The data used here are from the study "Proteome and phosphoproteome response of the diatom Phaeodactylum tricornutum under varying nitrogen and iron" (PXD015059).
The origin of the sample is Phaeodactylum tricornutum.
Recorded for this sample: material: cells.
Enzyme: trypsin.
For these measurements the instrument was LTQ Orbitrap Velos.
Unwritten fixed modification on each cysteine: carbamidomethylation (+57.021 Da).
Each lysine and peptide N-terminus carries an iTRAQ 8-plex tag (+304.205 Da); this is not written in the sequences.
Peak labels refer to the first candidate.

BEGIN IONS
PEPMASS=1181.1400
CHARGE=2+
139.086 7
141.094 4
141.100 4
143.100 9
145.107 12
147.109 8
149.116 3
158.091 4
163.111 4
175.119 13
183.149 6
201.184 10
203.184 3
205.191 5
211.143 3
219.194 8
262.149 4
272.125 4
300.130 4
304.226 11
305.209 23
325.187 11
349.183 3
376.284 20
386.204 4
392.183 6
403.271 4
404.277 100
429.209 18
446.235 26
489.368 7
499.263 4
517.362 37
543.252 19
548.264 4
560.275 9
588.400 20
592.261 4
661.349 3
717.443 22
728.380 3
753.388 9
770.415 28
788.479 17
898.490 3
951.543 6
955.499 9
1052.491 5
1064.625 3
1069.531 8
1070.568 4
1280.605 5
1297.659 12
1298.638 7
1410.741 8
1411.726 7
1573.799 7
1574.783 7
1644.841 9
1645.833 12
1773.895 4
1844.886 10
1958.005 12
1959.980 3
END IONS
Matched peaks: 158.091 [y1-NH3], 175.119 [y1], 183.149 [int PI-CO], 211.143 [int PI], 262.149 [y2], 272.125 [int AEA], 300.130 [int NGQ], 325.187 [int PIN], 349.183 [y3], 376.284 [a1], 392.183 [int YLD], 404.277 [b1], 429.209 [y4-NH3], 446.235 [y4], 489.368 [a2], 517.362 [b2], 543.252 [y5-NH3], 560.275 [y5], 588.400 [b3], 717.443 [b4], 753.388 [y7-NH3], 770.415 [y7], 788.479 [b5], 898.490 [y8], 951.543 [b6], 955.499 [y9], 1052.491 [y10-NH3], 1064.625 [b7], 1069.531 [y10], 1280.605 [y12-NH3], 1297.659 [y12], 1410.741 [y13], 1573.799 [y14], 1644.841 [y15], 1645.833 [y15 isotope], 1773.895 [y16], 1844.886 [y17], 1958.005 [y18]
Call: VLAEAYLDINGQPINPSSR (confidence 0.99)
Precursor mass error: +0.5 ppm
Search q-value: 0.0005
Protein match: Vacuolar proton pump subunit B (PHATRDRAFT_24978, B7FQQ8)
Precursor neutral mass: 2360.265 Da
Stretches of unproven order: D8-I9, P13-I14